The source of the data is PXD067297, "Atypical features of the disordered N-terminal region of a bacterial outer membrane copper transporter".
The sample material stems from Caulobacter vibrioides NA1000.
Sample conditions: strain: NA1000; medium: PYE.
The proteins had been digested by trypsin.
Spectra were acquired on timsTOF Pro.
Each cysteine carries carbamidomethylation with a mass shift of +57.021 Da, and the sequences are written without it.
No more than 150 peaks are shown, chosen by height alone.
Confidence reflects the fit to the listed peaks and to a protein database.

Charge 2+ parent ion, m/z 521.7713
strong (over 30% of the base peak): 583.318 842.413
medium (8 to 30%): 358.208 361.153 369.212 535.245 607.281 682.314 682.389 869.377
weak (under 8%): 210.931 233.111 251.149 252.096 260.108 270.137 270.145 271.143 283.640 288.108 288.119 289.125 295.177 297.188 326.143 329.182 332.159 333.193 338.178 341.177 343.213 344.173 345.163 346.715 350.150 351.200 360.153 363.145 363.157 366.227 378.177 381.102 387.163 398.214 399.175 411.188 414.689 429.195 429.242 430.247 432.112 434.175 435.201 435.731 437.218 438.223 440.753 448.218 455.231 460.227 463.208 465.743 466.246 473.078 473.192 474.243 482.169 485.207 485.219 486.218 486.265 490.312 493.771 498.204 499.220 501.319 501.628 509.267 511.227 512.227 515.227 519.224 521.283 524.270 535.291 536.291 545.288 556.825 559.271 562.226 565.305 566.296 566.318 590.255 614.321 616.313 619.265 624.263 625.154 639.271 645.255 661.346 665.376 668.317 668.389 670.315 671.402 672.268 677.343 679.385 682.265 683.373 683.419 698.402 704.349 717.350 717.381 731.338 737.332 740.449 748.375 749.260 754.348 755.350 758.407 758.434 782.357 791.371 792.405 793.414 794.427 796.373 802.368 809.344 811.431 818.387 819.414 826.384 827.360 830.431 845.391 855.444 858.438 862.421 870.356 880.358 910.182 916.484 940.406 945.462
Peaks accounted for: 358.208 y3+ +PNK | 429.242 y4+ +A | 486.265 y5+ +G | 583.318 y6+ +P | 682.389 y7+ +V | 842.413 y8+ +C | 361.153 b3+ +SIC | 460.227 b4+ +V | 341.177 y3-NH3+ | 566.296 y6-NH3+ | 260.108 int CV
Candidate peptides:
1. SICVPGAPNK (prob. 99%)
PTMs: only the fixed ones; Elemental formula: C44H75N13O14S; Share of listed intensity explained: 38%; Cleavages seen: 6 of 9; Protein match: Ketoacyl reductase hetN (hetN, A0A0H3C620); Location: 229-238; Order taken from the database: S1-I2, P8-K10